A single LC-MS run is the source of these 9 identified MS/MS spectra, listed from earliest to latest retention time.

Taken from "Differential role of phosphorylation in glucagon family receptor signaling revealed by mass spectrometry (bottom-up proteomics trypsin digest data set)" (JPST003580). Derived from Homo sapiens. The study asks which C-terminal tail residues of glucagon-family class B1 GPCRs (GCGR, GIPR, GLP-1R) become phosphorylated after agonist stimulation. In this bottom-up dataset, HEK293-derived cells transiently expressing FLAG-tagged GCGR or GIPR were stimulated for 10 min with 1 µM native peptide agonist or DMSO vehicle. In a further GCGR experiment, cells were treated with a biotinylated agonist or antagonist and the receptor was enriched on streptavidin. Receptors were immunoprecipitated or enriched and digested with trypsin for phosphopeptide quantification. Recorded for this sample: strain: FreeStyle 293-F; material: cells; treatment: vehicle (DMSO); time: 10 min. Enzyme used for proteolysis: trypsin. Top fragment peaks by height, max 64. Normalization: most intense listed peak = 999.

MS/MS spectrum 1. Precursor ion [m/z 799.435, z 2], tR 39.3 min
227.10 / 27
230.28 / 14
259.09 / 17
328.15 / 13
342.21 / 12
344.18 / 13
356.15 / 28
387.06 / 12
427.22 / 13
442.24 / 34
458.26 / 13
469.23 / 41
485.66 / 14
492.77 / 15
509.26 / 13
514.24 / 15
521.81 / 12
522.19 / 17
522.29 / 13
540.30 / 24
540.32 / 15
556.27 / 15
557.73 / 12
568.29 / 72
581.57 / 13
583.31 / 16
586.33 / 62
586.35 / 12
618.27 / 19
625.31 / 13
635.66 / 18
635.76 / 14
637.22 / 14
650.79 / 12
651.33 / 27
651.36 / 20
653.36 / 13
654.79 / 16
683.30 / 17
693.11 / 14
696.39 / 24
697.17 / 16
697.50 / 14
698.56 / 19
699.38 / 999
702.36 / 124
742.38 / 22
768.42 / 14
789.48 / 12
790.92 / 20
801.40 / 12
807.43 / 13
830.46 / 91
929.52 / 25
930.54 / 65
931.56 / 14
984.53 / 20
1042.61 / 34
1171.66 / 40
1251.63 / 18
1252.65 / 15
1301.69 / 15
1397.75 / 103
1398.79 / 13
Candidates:
- TVPEELVKPEELSK (high, 99%)
Mods: none
Theoretical neutral mass: 1596.8611 Da
Source protein: Pre-mRNA-processing factor 19 (PRPF19, Q9UMS4)
Order not shown by the fragments: T1-V2, P3-E4, P9-E11, L12-K14
Peak assignments:
227.10 / 27 (none)
230.28 / 14 (none)
259.09 / 17 (int EE)
328.15 / 13 (none)
342.21 / 12 (none)
344.18 / 13 (none)
356.15 / 28 (int PEE)
387.06 / 12 (none)
427.22 / 13 (b4)
442.24 / 34 (none)
458.26 / 13 (y4-H2O)
469.23 / 41 (int PEEL)
485.66 / 14 (none)
492.77 / 15 (none)
509.26 / 13 (none)
514.24 / 15 (none)
521.81 / 12 (y9++)
522.19 / 17 (none)
522.29 / 13 (none)
540.30 / 24 (none)
540.32 / 15 (none)
556.27 / 15 (b5)
557.73 / 12 (none)
568.29 / 72 (none)
581.57 / 13 (none)
583.31 / 16 (none)
586.33 / 62 (y10++)
586.35 / 12 (none)
618.27 / 19 (none)
625.31 / 13 (none)
635.66 / 18 (none)
635.76 / 14 (none)
637.22 / 14 (none)
650.79 / 12 (none)
651.33 / 27 (b6-H2O)
651.36 / 20 (none)
653.36 / 13 (none)
654.79 / 16 (none)
683.30 / 17 (none)
693.11 / 14 (none)
696.39 / 24 (int PEELVK)
697.17 / 16 (none)
697.50 / 14 (none)
698.56 / 19 (none)
699.38 / 999 (y12++)
702.36 / 124 (y6)
742.38 / 22 (none)
768.42 / 14 (b7)
789.48 / 12 (none)
790.92 / 20 (precursor-NH3++)
801.40 / 12 (none)
807.43 / 13 (none)
830.46 / 91 (y7)
929.52 / 25 (y8)
930.54 / 65 (none)
931.56 / 14 (none)
984.53 / 20 (none)
1042.61 / 34 (y9)
1171.66 / 40 (y10)
1251.63 / 18 (b11)
1252.65 / 15 (none)
1301.69 / 15 (none)
1397.75 / 103 (y12)
1398.79 / 13 (none)

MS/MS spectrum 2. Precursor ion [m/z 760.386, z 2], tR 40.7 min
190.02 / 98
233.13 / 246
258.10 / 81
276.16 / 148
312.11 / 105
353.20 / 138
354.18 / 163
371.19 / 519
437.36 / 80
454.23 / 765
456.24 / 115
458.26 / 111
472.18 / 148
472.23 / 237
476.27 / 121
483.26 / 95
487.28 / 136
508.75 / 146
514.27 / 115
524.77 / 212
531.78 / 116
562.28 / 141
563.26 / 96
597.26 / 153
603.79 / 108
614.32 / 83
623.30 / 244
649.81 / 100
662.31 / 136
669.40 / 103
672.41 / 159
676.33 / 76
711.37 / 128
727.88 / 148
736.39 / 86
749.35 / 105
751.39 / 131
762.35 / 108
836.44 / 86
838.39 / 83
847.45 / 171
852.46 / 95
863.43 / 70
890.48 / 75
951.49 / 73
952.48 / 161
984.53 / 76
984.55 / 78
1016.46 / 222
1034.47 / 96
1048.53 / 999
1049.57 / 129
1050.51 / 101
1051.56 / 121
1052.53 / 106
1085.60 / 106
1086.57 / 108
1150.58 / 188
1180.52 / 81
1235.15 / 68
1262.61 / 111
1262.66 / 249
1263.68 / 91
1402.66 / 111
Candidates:
- EQLTPSQIM[+15.9949]SLEK (high, 99%)
Mods: oxidation on M9
Theoretical neutral mass: 1518.7600 Da
Source protein: Transcription factor A, mitochondrial (TFAM, Q00059)
Order not shown by the fragments: E1-Q2, S6-Q7, S10-L11, E12-K13
Peak assignments:
190.02 / 98 (none)
233.13 / 246 (none)
258.10 / 81 (none)
276.16 / 148 (y2)
312.11 / 105 (none)
353.20 / 138 (none)
354.18 / 163 (none)
371.19 / 519 (b3)
437.36 / 80 (none)
454.23 / 765 (b4-H2O)
456.24 / 115 (none)
458.26 / 111 (y4-H2O)
472.18 / 148 (none)
472.23 / 237 (b4)
476.27 / 121 (y4)
483.26 / 95 (none)
487.28 / 136 (none)
508.75 / 146 (none)
514.27 / 115 (none)
524.77 / 212 (y9++)
531.78 / 116 (none)
562.28 / 141 (none)
563.26 / 96 (none)
597.26 / 153 (none)
603.79 / 108 (none)
614.32 / 83 (none)
623.30 / 244 (y5)
649.81 / 100 (none)
662.31 / 136 (none)
669.40 / 103 (none)
672.41 / 159 (none)
676.33 / 76 (none)
711.37 / 128 (none)
727.88 / 148 (none)
736.39 / 86 (y6)
749.35 / 105 (none)
751.39 / 131 (precursor-H2O++)
762.35 / 108 (none)
836.44 / 86 (none)
838.39 / 83 (none)
847.45 / 171 (none)
852.46 / 95 (none)
863.43 / 70 (none)
890.48 / 75 (none)
951.49 / 73 (y8)
952.48 / 161 (none)
984.53 / 76 (y9-CH4SO)
984.55 / 78 (none)
1016.46 / 222 (none)
1034.47 / 96 (none)
1048.53 / 999 (y9)
1049.57 / 129 (none)
1050.51 / 101 (none)
1051.56 / 121 (none)
1052.53 / 106 (none)
1085.60 / 106 (none)
1086.57 / 108 (none)
1150.58 / 188 (none)
1180.52 / 81 (none)
1235.15 / 68 (none)
1262.61 / 111 (none)
1262.66 / 249 (y11)
1263.68 / 91 (none)
1402.66 / 111 (none)

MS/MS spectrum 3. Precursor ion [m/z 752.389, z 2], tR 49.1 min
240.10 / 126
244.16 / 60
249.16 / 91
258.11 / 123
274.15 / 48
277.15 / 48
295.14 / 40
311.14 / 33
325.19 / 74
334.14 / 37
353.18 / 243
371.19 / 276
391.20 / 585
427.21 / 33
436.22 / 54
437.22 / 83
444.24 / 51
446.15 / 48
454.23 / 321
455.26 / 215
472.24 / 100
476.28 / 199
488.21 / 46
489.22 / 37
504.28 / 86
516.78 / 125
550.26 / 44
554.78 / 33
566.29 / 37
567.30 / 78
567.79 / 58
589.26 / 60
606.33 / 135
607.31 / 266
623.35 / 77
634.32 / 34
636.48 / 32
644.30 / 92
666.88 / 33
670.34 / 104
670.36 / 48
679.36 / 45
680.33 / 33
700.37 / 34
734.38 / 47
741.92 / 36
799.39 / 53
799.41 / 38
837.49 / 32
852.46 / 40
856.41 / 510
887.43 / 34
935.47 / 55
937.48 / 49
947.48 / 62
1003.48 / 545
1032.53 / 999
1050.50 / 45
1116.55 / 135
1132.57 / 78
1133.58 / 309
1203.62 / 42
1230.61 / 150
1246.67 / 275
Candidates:
- EQLTPSQIMSLEK (fairly high, 90%)
Mods: none
Theoretical neutral mass: 1502.7650 Da
Source protein: Transcription factor A, mitochondrial (TFAM, Q00059)
Order not shown by the fragments: E1-Q2, S6-I8, M9-K13
Peak assignments:
240.10 / 126 (b2-H2O)
244.16 / 60 (none)
249.16 / 91 (none)
258.11 / 123 (b2)
274.15 / 48 (none)
277.15 / 48 (none)
295.14 / 40 (none)
311.14 / 33 (none)
325.19 / 74 (none)
334.14 / 37 (none)
353.18 / 243 (b3-H2O)
371.19 / 276 (b3)
391.20 / 585 (none)
427.21 / 33 (none)
436.22 / 54 (none)
437.22 / 83 (none)
444.24 / 51 (a4)
446.15 / 48 (none)
454.23 / 321 (b4-H2O)
455.26 / 215 (none)
472.24 / 100 (b4)
476.28 / 199 (none)
488.21 / 46 (none)
489.22 / 37 (none)
504.28 / 86 (none)
516.78 / 125 (y9++)
550.26 / 44 (none)
554.78 / 33 (none)
566.29 / 37 (none)
567.30 / 78 (y10++)
567.79 / 58 (none)
589.26 / 60 (none)
606.33 / 135 (none)
607.31 / 266 (y5)
623.35 / 77 (none)
634.32 / 34 (none)
636.48 / 32 (none)
644.30 / 92 (int PSQIMS)
666.88 / 33 (none)
670.34 / 104 (none)
670.36 / 48 (none)
679.36 / 45 (y12-NH3++)
680.33 / 33 (none)
700.37 / 34 (none)
734.38 / 47 (none)
741.92 / 36 (none)
799.39 / 53 (none)
799.41 / 38 (none)
837.49 / 32 (none)
852.46 / 40 (none)
856.41 / 510 (none)
887.43 / 34 (none)
935.47 / 55 (y8)
937.48 / 49 (none)
947.48 / 62 (none)
1003.48 / 545 (none)
1032.53 / 999 (y9)
1050.50 / 45 (none)
1116.55 / 135 (y10-NH3)
1132.57 / 78 (none)
1133.58 / 309 (y10)
1203.62 / 42 (none)
1230.61 / 150 (none)
1246.67 / 275 (y11)

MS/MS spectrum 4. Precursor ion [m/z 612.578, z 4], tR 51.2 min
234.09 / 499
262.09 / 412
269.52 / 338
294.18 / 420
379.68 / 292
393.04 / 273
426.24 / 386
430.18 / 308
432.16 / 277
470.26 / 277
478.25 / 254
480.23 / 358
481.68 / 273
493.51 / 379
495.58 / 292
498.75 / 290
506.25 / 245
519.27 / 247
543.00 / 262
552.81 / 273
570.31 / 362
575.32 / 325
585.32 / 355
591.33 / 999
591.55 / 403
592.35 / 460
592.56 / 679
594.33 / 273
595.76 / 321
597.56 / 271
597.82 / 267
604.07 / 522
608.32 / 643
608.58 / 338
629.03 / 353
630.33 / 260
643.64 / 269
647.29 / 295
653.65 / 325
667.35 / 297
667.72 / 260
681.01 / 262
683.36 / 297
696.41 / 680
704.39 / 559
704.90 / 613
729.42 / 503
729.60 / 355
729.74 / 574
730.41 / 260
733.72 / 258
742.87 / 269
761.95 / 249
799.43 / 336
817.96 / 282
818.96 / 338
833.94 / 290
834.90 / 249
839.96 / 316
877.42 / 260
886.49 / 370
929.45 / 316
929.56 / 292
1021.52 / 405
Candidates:
- C[+57.0215]TTSILHNLSHHREGLLAIFK (fairly high, 90%)
Mods: carbamidomethylation on C1
Theoretical neutral mass: 2446.2903 Da
Source protein: Junction plakoglobin (JUP, P14923)
Order not shown by the fragments: C1-T2, T3-I5, N8-L9, S10-H11, H12-A18, F20-K21
Peak assignments:
234.09 / 499 (a2)
262.09 / 412 (b2)
269.52 / 338 (none)
294.18 / 420 (y2)
379.68 / 292 (none)
393.04 / 273 (none)
426.24 / 386 (none)
430.18 / 308 (none)
432.16 / 277 (b4-H2O)
470.26 / 277 (none)
478.25 / 254 (none)
480.23 / 358 (int HREG)
481.68 / 273 (none)
493.51 / 379 (none)
495.58 / 292 (none)
498.75 / 290 (none)
506.25 / 245 (none)
519.27 / 247 (none)
543.00 / 262 (none)
552.81 / 273 (none)
570.31 / 362 (none)
575.32 / 325 (none)
585.32 / 355 (none)
591.33 / 999 (y15+++)
591.55 / 403 (none)
592.35 / 460 (y10++)
592.56 / 679 (none)
594.33 / 273 (none)
595.76 / 321 (none)
597.56 / 271 (none)
597.82 / 267 (none)
604.07 / 522 (none)
608.32 / 643 (precursor-NH3++++)
608.58 / 338 (precursor-NH3++++ isotope)
629.03 / 353 (y16+++)
630.33 / 260 (none)
643.64 / 269 (none)
647.29 / 295 (none)
653.65 / 325 (none)
667.35 / 297 (none)
667.72 / 260 (none)
681.01 / 262 (b18+++)
683.36 / 297 (none)
696.41 / 680 (none)
704.39 / 559 (y12++)
704.90 / 613 (y12++ isotope)
729.42 / 503 (y19+++)
729.60 / 355 (none)
729.74 / 574 (none)
730.41 / 260 (none)
733.72 / 258 (none)
742.87 / 269 (none)
761.95 / 249 (none)
799.43 / 336 (none)
817.96 / 282 (y14++)
818.96 / 338 (none)
833.94 / 290 (none)
834.90 / 249 (b14-H2O++)
839.96 / 316 (none)
877.42 / 260 (none)
886.49 / 370 (y15++)
929.45 / 316 (none)
929.56 / 292 (none)
1021.52 / 405 (none)

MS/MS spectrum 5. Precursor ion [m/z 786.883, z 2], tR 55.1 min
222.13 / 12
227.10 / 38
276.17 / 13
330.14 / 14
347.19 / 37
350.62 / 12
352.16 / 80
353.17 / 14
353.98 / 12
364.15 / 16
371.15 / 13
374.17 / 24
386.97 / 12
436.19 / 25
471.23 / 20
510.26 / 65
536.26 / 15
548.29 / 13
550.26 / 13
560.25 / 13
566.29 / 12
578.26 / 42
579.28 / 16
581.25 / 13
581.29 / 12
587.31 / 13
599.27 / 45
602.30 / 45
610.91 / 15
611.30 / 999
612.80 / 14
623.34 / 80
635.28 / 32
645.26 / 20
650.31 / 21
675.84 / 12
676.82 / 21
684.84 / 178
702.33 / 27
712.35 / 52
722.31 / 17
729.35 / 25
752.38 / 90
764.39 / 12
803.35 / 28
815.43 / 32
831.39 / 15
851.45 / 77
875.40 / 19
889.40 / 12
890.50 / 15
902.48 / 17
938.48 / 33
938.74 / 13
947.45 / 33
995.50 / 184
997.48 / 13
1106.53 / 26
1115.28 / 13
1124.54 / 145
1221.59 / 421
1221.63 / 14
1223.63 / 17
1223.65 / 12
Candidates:
- FGFPEGSVELYAEK (high, 99%)
Mods: none
Theoretical neutral mass: 1571.7508 Da
Source protein: Small ribosomal subunit protein uS3 (RPS3, P23396)
Order not shown by the fragments: F1-G2, A12-K14
Peak assignments:
222.13 / 12 (none)
227.10 / 38 (none)
276.17 / 13 (none)
330.14 / 14 (none)
347.19 / 37 (y3)
350.62 / 12 (none)
352.16 / 80 (b3)
353.17 / 14 (none)
353.98 / 12 (none)
364.15 / 16 (int YAE)
371.15 / 13 (none)
374.17 / 24 (none)
386.97 / 12 (none)
436.19 / 25 (none)
471.23 / 20 (none)
510.26 / 65 (y4)
536.26 / 15 (none)
548.29 / 13 (none)
550.26 / 13 (a5)
560.25 / 13 (b5-H2O)
566.29 / 12 (none)
578.26 / 42 (b5)
579.28 / 16 (none)
581.25 / 13 (none)
581.29 / 12 (none)
587.31 / 13 (none)
599.27 / 45 (int PEGSVE)
602.30 / 45 (y11-H2O++)
610.91 / 15 (none)
611.30 / 999 (y11++)
612.80 / 14 (none)
623.34 / 80 (y5)
635.28 / 32 (b6)
645.26 / 20 (none)
650.31 / 21 (none)
675.84 / 12 (y12-H2O++)
676.82 / 21 (none)
684.84 / 178 (y12++)
702.33 / 27 (none)
712.35 / 52 (none)
722.31 / 17 (b7)
729.35 / 25 (none)
752.38 / 90 (y6)
764.39 / 12 (none)
803.35 / 28 (none)
815.43 / 32 (none)
831.39 / 15 (none)
851.45 / 77 (y7)
875.40 / 19 (none)
889.40 / 12 (none)
890.50 / 15 (none)
902.48 / 17 (none)
938.48 / 33 (y8)
938.74 / 13 (none)
947.45 / 33 (none)
995.50 / 184 (y9)
997.48 / 13 (none)
1106.53 / 26 (y10-H2O)
1115.28 / 13 (none)
1124.54 / 145 (y10)
1221.59 / 421 (y11)
1221.63 / 14 (none)
1223.63 / 17 (none)
1223.65 / 12 (none)

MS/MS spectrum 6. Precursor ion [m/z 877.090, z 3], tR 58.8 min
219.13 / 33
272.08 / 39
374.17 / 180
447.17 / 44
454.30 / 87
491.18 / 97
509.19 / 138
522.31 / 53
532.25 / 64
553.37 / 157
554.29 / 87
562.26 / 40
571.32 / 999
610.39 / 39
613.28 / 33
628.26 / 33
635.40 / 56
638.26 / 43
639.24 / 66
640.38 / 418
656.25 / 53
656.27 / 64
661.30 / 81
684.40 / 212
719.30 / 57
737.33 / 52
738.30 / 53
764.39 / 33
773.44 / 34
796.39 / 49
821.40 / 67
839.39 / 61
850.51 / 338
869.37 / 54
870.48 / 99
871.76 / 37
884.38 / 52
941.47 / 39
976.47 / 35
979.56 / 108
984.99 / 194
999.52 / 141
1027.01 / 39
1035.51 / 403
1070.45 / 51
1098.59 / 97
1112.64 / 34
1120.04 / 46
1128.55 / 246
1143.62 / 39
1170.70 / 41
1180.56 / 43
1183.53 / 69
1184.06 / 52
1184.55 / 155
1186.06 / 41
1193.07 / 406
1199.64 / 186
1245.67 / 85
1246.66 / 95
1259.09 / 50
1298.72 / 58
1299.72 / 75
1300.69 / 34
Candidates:
- LMEWTSLQNMRETC[+57.0215]VDLHLPR (fairly high, 90%)
Mods: carbamidomethylation on C14
Theoretical neutral mass: 2628.2611 Da
Source protein: Serpin B4 (SERPINB4, P48594)
Order not shown by the fragments: L1-M2, L7-D16, H18-R21
Peak assignments:
219.13 / 33 (none)
272.08 / 39 (none)
374.17 / 180 (b3)
447.17 / 44 (int MEW)
454.30 / 87 (none)
491.18 / 97 (none)
509.19 / 138 (none)
522.31 / 53 (y4)
532.25 / 64 (none)
553.37 / 157 (none)
554.29 / 87 (none)
562.26 / 40 (none)
571.32 / 999 (none)
610.39 / 39 (none)
613.28 / 33 (none)
628.26 / 33 (none)
635.40 / 56 (y5)
638.26 / 43 (none)
639.24 / 66 (none)
640.38 / 418 (none)
656.25 / 53 (none)
656.27 / 64 (none)
661.30 / 81 (b5)
684.40 / 212 (none)
719.30 / 57 (none)
737.33 / 52 (none)
738.30 / 53 (none)
764.39 / 33 (none)
773.44 / 34 (none)
796.39 / 49 (none)
821.40 / 67 (none)
839.39 / 61 (none)
850.51 / 338 (none)
869.37 / 54 (none)
870.48 / 99 (none)
871.76 / 37 (none)
884.38 / 52 (none)
941.47 / 39 (y15++)
976.47 / 35 (y16-NH3++)
979.56 / 108 (none)
984.99 / 194 (y16++)
999.52 / 141 (none)
1027.01 / 39 (y17-NH3++)
1035.51 / 403 (y17++)
1070.45 / 51 (none)
1098.59 / 97 (none)
1112.64 / 34 (none)
1120.04 / 46 (y18-NH3++)
1128.55 / 246 (y18++)
1143.62 / 39 (none)
1170.70 / 41 (none)
1180.56 / 43 (none)
1183.53 / 69 (none)
1184.06 / 52 (y19-H2O++)
1184.55 / 155 (y19-NH3++)
1186.06 / 41 (none)
1193.07 / 406 (y19++)
1199.64 / 186 (none)
1245.67 / 85 (none)
1246.66 / 95 (none)
1259.09 / 50 (none)
1298.72 / 58 (none)
1299.72 / 75 (none)
1300.69 / 34 (none)

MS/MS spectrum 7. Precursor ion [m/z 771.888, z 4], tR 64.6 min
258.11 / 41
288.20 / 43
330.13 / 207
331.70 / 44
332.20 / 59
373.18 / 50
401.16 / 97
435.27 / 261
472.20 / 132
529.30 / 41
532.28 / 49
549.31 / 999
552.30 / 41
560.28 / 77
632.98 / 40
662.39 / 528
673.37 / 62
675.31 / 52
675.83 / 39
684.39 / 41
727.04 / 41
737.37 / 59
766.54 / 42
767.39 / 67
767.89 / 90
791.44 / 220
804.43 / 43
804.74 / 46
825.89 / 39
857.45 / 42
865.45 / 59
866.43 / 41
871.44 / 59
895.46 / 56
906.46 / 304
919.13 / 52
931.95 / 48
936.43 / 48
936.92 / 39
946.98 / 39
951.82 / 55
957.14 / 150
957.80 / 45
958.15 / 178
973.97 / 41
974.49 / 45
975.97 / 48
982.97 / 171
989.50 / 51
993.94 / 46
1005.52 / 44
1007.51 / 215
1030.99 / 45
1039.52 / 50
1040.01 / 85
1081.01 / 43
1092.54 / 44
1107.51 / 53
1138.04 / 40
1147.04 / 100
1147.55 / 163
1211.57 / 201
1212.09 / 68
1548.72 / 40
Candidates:
- DVDAAYMNKVELQAKADTLTDEINFLR as its M+1 isotope (fairly high, 90%)
Mods: none
Theoretical neutral mass: 3082.5281 Da
Order not shown by the fragments: D1-V2, Y6-V10, E11-L12, Q13-A14, K15-D17, T18-L19, L26-R27
Peak assignments:
258.11 / 41 (none)
288.20 / 43 (y2)
330.13 / 207 (b3)
331.70 / 44 (y5++)
332.20 / 59 (y5++ isotope)
373.18 / 50 (none)
401.16 / 97 (b4)
435.27 / 261 (y3)
472.20 / 132 (b5)
529.30 / 41 (none)
532.28 / 49 (y4-NH3)
549.31 / 999 (y4)
552.30 / 41 (y9-NH3++)
560.28 / 77 (none)
632.98 / 40 (none)
662.39 / 528 (y5)
673.37 / 62 (none)
675.31 / 52 (b12++)
675.83 / 39 (none)
684.39 / 41 (none)
727.04 / 41 (none)
737.37 / 59 (none)
766.54 / 42 (none)
767.39 / 67 (precursor-NH3++++)
767.89 / 90 (none)
791.44 / 220 (y6)
804.43 / 43 (none)
804.74 / 46 (none)
825.89 / 39 (none)
857.45 / 42 (none)
865.45 / 59 (none)
866.43 / 41 (none)
871.44 / 59 (y22+++)
895.46 / 56 (none)
906.46 / 304 (y7)
919.13 / 52 (none)
931.95 / 48 (b17++)
936.43 / 48 (none)
936.92 / 39 (none)
946.98 / 39 (none)
951.82 / 55 (none)
957.14 / 150 (y25+++)
957.80 / 45 (none)
958.15 / 178 (none)
973.97 / 41 (b18-NH3++)
974.49 / 45 (none)
975.97 / 48 (none)
982.97 / 171 (none)
989.50 / 51 (y8-H2O)
993.94 / 46 (none)
1005.52 / 44 (none)
1007.51 / 215 (y8)
1030.99 / 45 (none)
1039.52 / 50 (none)
1040.01 / 85 (none)
1081.01 / 43 (b20-NH3++)
1092.54 / 44 (none)
1107.51 / 53 (b10)
1138.04 / 40 (b21-H2O++)
1147.04 / 100 (b21++)
1147.55 / 163 (b21++ isotope)
1211.57 / 201 (b22++)
1212.09 / 68 (none)
1548.72 / 40 (b14)

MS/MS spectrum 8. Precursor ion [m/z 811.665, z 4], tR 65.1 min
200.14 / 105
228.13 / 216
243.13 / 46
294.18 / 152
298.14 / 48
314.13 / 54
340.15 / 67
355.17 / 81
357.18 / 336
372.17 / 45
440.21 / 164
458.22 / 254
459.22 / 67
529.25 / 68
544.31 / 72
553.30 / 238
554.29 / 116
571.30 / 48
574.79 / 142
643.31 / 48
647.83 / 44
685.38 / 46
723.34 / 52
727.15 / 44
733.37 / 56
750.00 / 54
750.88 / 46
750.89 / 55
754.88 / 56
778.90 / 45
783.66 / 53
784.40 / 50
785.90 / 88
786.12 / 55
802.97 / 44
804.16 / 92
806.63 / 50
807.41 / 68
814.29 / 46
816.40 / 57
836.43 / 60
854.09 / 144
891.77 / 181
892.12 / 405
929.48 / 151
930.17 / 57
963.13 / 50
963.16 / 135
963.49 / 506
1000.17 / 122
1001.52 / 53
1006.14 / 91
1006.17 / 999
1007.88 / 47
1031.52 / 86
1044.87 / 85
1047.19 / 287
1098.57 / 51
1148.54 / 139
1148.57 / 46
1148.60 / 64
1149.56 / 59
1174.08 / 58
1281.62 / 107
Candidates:
- NIETIINTFHQYSVKLGHPDTLNQGEFK (fairly high, 90%)
Mods: none
Theoretical neutral mass: 3242.6360 Da
Source protein: Protein S100-A9 (S100A9, P06702)
Order not shown by the fragments: N1-I2, N7-F9, H10-G17, P19-E26, F27-K28
Peak assignments:
200.14 / 105 (a2)
228.13 / 216 (b2)
243.13 / 46 (int IE)
294.18 / 152 (y2)
298.14 / 48 (none)
314.13 / 54 (none)
340.15 / 67 (b3-NH3)
355.17 / 81 (none)
357.18 / 336 (b3)
372.17 / 45 (none)
440.21 / 164 (b4-H2O)
458.22 / 254 (b4)
459.22 / 67 (none)
529.25 / 68 (none)
544.31 / 72 (none)
553.30 / 238 (b5-H2O)
554.29 / 116 (none)
571.30 / 48 (b5)
574.79 / 142 (y10++)
643.31 / 48 (y11++)
647.83 / 44 (b11-NH3++)
685.38 / 46 (none)
723.34 / 52 (none)
727.15 / 44 (none)
733.37 / 56 (y19+++)
750.00 / 54 (none)
750.88 / 46 (none)
750.89 / 55 (none)
754.88 / 56 (y26++++)
778.90 / 45 (none)
783.66 / 53 (none)
784.40 / 50 (none)
785.90 / 88 (none)
786.12 / 55 (none)
802.97 / 44 (none)
804.16 / 92 (none)
806.63 / 50 (none)
807.41 / 68 (precursor-NH3++++)
814.29 / 46 (none)
816.40 / 57 (none)
836.43 / 60 (none)
854.09 / 144 (y22+++)
891.77 / 181 (y23+++)
892.12 / 405 (y23+++ isotope)
929.48 / 151 (y24+++)
930.17 / 57 (none)
963.13 / 50 (none)
963.16 / 135 (y25+++)
963.49 / 506 (none)
1000.17 / 122 (none)
1001.52 / 53 (none)
1006.14 / 91 (none)
1006.17 / 999 (y26+++)
1007.88 / 47 (none)
1031.52 / 86 (none)
1044.87 / 85 (none)
1047.19 / 287 (none)
1098.57 / 51 (none)
1148.54 / 139 (none)
1148.57 / 46 (y10)
1148.60 / 64 (none)
1149.56 / 59 (none)
1174.08 / 58 (none)
1281.62 / 107 (none)

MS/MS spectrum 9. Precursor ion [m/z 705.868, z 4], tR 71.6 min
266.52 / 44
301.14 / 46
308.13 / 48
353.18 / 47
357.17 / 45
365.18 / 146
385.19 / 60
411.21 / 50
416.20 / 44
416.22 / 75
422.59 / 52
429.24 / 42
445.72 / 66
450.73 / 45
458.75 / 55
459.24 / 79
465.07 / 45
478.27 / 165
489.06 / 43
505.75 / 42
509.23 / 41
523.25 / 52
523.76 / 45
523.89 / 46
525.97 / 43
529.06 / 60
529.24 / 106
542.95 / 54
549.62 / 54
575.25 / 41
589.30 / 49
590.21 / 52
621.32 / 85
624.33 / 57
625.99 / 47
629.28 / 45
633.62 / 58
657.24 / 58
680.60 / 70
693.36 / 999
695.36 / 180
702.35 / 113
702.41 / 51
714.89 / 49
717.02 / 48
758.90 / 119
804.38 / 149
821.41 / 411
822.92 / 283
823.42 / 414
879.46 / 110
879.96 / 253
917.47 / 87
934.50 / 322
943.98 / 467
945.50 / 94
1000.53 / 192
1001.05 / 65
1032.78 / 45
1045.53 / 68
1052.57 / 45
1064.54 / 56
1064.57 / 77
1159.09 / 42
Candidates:
- SEISELRRTMQALEIELQSQLSMK (fairly high, 90%)
Mods: none
Theoretical neutral mass: 2819.4521 Da
Source protein: Keratin, type I cytoskeletal 17 (KRT17, Q04695)
Order not shown by the fragments: S1-E14, S19-Q20, S22-K24
Peak assignments:
266.52 / 44 (none)
301.14 / 46 (none)
308.13 / 48 (none)
353.18 / 47 (none)
357.17 / 45 (none)
365.18 / 146 (y3)
385.19 / 60 (none)
411.21 / 50 (y7++)
416.20 / 44 (none)
416.22 / 75 (int SQLS)
422.59 / 52 (none)
429.24 / 42 (none)
445.72 / 66 (none)
450.73 / 45 (none)
458.75 / 55 (y8-H2O++)
459.24 / 79 (y8-NH3++)
465.07 / 45 (none)
478.27 / 165 (y4)
489.06 / 43 (none)
505.75 / 42 (none)
509.23 / 41 (none)
523.25 / 52 (none)
523.76 / 45 (y9-NH3++)
523.89 / 46 (none)
525.97 / 43 (none)
529.06 / 60 (none)
529.24 / 106 (none)
542.95 / 54 (none)
549.62 / 54 (none)
575.25 / 41 (none)
589.30 / 49 (y5-NH3)
590.21 / 52 (none)
621.32 / 85 (none)
624.33 / 57 (none)
625.99 / 47 (none)
629.28 / 45 (none)
633.62 / 58 (none)
657.24 / 58 (none)
680.60 / 70 (none)
693.36 / 999 (y6)
695.36 / 180 (none)
702.35 / 113 (none)
702.41 / 51 (none)
714.89 / 49 (none)
717.02 / 48 (none)
758.90 / 119 (none)
804.38 / 149 (y7-NH3)
821.41 / 411 (y7)
822.92 / 283 (b14++)
823.42 / 414 (b14++ isotope)
879.46 / 110 (b15++)
879.96 / 253 (none)
917.47 / 87 (y8-NH3)
934.50 / 322 (y8)
943.98 / 467 (b16++)
945.50 / 94 (none)
1000.53 / 192 (b17++)
1001.05 / 65 (none)
1032.78 / 45 (none)
1045.53 / 68 (y9-H2O)
1052.57 / 45 (none)
1064.54 / 56 (none)
1064.57 / 77 (b18++)
1159.09 / 42 (none)